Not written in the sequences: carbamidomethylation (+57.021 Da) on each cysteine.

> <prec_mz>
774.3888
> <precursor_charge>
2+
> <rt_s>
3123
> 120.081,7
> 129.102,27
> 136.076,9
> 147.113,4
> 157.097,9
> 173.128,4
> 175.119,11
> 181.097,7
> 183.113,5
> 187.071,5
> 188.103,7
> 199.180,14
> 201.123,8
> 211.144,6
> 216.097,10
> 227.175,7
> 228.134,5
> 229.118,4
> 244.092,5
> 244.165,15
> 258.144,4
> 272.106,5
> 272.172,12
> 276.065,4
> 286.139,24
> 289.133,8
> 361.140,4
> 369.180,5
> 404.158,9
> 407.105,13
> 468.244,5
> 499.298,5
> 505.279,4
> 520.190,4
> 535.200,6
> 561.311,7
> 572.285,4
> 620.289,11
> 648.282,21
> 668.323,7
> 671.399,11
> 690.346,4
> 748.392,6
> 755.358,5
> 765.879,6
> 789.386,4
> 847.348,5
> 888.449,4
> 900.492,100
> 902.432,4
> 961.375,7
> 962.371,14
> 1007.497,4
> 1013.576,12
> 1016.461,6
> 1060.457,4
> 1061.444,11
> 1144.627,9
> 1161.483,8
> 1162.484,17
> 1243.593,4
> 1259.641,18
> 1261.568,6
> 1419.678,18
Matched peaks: y1 (175.119); y4 (561.311); y5 (690.346); y7 (900.492); y8 (1013.576); y9 (1144.627); y10 (1259.641); y11 (1419.678); b2 (289.133); b3 (404.158); b4 (535.200); b5 (648.282); b2-NH3 (272.106); a5 (620.289); precursor-NH3++ (765.879); internal-CDM (407.105); internal-CDMI (520.190)
Best match: KCDMIPIEWVTR (confidence 99%)
PTMs: only the fixed ones | Error: -0.4 ppm | Share of listed intensity explained: 42% | Backbone bonds with an ion: 8 of 11 | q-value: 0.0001 | Source protein: PurE domain-containing protein (PSYICH_LOCUS7516, A0A9P0GA29) | Observed mass: 1546.763 Da | Order taken from the database: P6-I7, W9-T11

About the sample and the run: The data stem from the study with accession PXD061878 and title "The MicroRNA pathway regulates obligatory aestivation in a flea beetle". The sample originates from Psylliodes chrysocephalus. The study asks whether the microRNA pathway regulates obligatory summer dormancy (aestivation) in the cabbage stem flea beetle. Female adults fed dsRNA against Dicer-1 and Drosha, or control dsRNA against GFP, were sampled before aestivation (5 days) and during aestivation (15 days), with controls also at 30 days. Whole-body proteomes were compared by label-free quantification. Sample details: material: whole body, adult females (pool of 4). Enzyme: trypsin. Mass spectrometer: Q Exactive. Fragmentation method: HCD.